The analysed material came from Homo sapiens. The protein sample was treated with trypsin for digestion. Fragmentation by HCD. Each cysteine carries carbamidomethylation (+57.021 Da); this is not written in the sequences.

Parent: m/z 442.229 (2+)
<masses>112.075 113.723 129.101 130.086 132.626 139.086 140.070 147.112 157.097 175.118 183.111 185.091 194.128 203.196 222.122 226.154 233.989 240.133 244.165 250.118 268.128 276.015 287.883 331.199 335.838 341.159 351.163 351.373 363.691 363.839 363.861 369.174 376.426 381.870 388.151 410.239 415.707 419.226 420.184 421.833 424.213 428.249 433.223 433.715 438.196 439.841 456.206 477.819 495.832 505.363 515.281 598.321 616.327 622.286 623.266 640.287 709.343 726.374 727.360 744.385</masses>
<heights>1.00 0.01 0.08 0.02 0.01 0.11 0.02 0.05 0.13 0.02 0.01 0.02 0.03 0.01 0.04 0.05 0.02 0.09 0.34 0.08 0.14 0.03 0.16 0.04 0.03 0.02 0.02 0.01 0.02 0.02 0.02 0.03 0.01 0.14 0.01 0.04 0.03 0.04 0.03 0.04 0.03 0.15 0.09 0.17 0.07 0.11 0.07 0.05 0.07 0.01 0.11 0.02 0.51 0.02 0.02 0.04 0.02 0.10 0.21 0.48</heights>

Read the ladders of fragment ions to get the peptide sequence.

The neutral mass of the precursor (m/z 442.229, 2+) is 882.443 Da.

Take water plus a proton (19.018) as the start and read the y series from the C-terminus:
y1 147.112: +128.094 = K
y2 244.165: +97.053 = P
y3 331.199: +87.034 = S
y4 428.249: +97.050 = P
y5 515.281: +87.032 = S
y6 616.327: +101.046 = T
y7 744.385: +128.058 = Q
Last y -> MH+ (whole peptide): 139.07 = P with the terminal +42.01

b-ion series, N-terminus onward, starting at 1.007 (a proton):
b1 140.070: +139.063 = P with the terminal +42.01
b2 268.128: +128.058 = Q
b3 369.174: +101.046 = T
b4 456.206: +87.032 = S
b6 640.287: +184.081 = a mass that would fit P + S
Remainder from the last b ion to MH+ minus water: 225.15 = a mass that would fit K + P

The peptide [Acetyl]-PQTSPSPK is the match, with a theoretical mass of 882.445 Da.

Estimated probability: 0.99
Identified fragments:
mz,ion
112.075,a1
129.101,y1-H2O
130.086,y1-NH3
140.070,b1
147.112,y1
157.097,internal-SP-CO
185.091,internal-SP
226.154,y2-H2O
240.133,a2
244.165,y2
250.118,b2-H2O
268.128,b2
331.199,y3
351.163,b3-H2O
363.691,y7-H2O++
369.174,b3
410.239,y4-H2O
428.249,y4
433.223,prec-H2O++
433.715,prec-NH3++
438.196,b4-H2O
456.206,b4
515.281,y5
598.321,y6-H2O
616.327,y6
622.286,b6-H2O
623.266,b6-NH3
640.287,b6
726.374,y7-H2O
727.360,y7-NH3
744.385,y7